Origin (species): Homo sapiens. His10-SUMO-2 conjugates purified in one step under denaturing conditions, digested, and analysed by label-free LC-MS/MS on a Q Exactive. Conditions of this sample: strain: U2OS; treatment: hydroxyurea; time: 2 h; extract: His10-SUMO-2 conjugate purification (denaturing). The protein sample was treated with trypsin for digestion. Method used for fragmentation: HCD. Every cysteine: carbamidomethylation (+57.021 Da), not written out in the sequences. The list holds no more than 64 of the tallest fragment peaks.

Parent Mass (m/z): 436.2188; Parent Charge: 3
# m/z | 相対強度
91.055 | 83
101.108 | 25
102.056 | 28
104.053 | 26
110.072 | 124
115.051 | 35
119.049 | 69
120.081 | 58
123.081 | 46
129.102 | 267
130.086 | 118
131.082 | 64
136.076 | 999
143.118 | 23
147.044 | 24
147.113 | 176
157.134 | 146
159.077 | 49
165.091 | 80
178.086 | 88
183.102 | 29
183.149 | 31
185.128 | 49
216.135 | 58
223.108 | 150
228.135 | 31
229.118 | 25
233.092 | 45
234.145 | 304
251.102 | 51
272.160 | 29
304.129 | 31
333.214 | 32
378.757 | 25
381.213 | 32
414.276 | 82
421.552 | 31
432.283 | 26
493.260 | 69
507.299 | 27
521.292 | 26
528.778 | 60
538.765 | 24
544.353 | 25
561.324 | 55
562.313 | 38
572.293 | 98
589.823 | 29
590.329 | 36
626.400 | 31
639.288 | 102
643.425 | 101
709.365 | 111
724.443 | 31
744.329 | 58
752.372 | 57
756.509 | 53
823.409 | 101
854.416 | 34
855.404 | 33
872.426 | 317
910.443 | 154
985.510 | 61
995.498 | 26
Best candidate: YSAIYGRFDSK, confident
Mods: none; Formula: C60H87N15O18; Monoisotopic mass: 1305.6354 Da; Precursor mass error: -0.6 ppm; Protein match: NGFI-A-binding protein 1 (NAB1, Q13506); Neutral mass: 1305.635 Da; Residues the ladder does not order: G6-D9
Matched peaks:
147.113	y1
234.145	y2
709.365	y6
872.426	y7
985.510	y8
493.260	y8++
528.778	y9++
572.293	y10++
251.102	b2
129.102	y1-H2O
130.086	y1-NH3
216.135	y2-H2O
854.416	y7-H2O
855.404	y7-NH3
233.092	b2-H2O
304.129	b3-H2O
223.108	a2
131.082	internal SA-CO
157.134	internal AI-CO
159.077	internal SA
185.128	internal AI
272.160	internal SAI
101.108	immonium K
120.081	immonium F
136.076	immonium Y